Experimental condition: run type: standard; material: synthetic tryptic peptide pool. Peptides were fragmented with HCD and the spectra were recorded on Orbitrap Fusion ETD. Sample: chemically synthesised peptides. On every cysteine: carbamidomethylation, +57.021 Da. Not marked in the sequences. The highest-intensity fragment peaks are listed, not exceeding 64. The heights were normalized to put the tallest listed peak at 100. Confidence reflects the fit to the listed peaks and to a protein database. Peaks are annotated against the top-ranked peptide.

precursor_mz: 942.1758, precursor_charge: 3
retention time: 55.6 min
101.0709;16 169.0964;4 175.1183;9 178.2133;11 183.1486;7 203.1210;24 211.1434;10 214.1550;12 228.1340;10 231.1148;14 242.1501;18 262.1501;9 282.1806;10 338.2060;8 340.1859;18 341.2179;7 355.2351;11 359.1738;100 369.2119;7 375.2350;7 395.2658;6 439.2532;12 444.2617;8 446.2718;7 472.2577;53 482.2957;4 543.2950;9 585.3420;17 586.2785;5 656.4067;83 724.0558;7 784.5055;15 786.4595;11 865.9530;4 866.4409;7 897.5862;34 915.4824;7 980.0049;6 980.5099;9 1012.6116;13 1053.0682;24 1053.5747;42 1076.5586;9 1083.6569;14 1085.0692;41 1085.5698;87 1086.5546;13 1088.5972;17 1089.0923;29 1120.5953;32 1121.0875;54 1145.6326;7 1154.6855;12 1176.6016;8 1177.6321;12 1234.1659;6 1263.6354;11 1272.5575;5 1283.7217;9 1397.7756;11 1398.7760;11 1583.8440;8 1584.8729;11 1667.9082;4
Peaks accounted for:
y1+ +R 175.12
y2+ +S 262.15
y3+ +L 375.24
y4+ +A 446.27
y6+ +PL 656.41
y7+ +K 784.51
y8+ +L 897.59
y9+ +D 1012.61
y10+ +A 1083.66
y11+ +A 1154.69
y12+ +E 1283.72
y13+ +N 1397.78
y14+ +W 1583.84
y15++ +M[Oxidation] 865.95
y16++ +V 915.48
y17++ +E 980.00
y20++ +APL 1120.60
b2+ +MV 231.11
b3+ +Q 359.17
b4+ +L 472.26
b5+ +I 585.34
y20-CH4SO++ 1088.60
a2+ 203.12
a4+ 444.26
int(AP) 169.10
int(PL-CO) 183.15
int(PL) 211.14
int(QL-CO) 214.16
int(VQ) 228.13
int(QL) 242.15
int(IAP) 282.18
int(PLE) 340.19
int(VQL) 341.22
int(QLI) 355.24
int(LIAP) 395.27
int(PLEV) 439.25
int(PLALS) 482.30
imm. Q 101.07
y15++ M+1 866.44
y17++ M+1 980.51
y20-CH4SO++ M+1 1089.09
y20++ M+1 1121.09
y13+ M+1 1398.78
y14+ M+1 1584.87
Likeliest peptide: MVQLIAPLEVM[Oxidation]WNEAADLKPLALSR
Match confidence: high, 99%
Elemental formula: C127H210N32O36S2
Monoisotopic mass: 2823.5027 Da
Mass error: +1.0 ppm
Explained intensity: 70%
Backbone bonds with an ion: 20 of 24
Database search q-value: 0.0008